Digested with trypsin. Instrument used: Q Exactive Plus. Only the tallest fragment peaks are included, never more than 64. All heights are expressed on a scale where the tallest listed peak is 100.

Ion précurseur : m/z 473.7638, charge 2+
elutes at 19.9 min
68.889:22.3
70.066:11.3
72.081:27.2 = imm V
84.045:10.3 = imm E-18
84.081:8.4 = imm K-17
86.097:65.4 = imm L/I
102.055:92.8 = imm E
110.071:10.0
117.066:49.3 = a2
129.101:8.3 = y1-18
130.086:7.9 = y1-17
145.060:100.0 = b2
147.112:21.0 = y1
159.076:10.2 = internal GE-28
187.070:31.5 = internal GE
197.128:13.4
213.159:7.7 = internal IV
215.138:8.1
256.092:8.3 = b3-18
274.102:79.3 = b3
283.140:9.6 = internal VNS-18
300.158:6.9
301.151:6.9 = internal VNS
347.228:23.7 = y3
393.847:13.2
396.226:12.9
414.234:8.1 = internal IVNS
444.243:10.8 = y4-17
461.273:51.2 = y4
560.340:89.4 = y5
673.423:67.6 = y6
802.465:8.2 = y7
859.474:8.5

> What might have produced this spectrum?
SGEIVNSIK [99%]

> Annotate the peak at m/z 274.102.
The peak at m/z 274.102 comes from b3, that is, the first 3 residues (SGE), charge 1+.